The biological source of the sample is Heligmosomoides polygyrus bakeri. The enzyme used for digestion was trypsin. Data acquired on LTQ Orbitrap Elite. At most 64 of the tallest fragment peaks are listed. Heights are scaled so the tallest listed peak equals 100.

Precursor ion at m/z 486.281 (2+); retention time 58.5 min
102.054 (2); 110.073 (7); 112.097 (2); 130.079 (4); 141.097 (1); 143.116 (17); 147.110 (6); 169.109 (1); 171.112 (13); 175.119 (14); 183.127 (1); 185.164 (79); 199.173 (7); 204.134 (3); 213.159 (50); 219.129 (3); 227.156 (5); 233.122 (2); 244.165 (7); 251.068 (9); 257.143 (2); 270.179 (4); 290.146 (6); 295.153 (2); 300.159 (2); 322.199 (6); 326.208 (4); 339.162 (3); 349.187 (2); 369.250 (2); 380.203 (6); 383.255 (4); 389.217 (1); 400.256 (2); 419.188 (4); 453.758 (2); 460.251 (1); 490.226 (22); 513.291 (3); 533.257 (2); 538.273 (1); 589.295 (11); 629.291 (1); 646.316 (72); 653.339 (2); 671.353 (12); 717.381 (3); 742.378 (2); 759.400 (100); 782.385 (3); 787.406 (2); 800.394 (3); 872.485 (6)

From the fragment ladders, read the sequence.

For the precursor at m/z 486.281 in charge state 2+, the neutral mass is 970.547 Da.

y series, read from the C-terminus, beginning at water plus a proton (19.018):
y1 175.119: +156.101 = R
y2 290.146: +115.027 = D
y3 419.188: +129.042 = E
y4 490.226: +71.038 = A
y5 589.295: +99.069 = V
y6 646.316: +57.021 = G
y7 759.400: +113.084 = L/I
y8 872.485: +113.085 = L/I
Whole peptide (MH+) minus the last y ion: 99.07 = V

It matches VIIGVAEDR, which is 970.545 Da by calculation. These steps cannot tell L from I.

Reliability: secure, 99%
Assignments: {"102.054": "imm. E", "171.112": "IG internal", "175.119": "y1", "185.164": "a2", "213.159": "b2", "270.179": "IGV internal", "290.146": "y2", "295.153": "y5++", "380.203": "y7++", "419.188": "y3", "490.226": "y4", "589.295": "y5", "629.291": "y6-NH3", "646.316": "y6", "742.378": "y7-NH3", "759.400": "y7", "872.485": "y8"}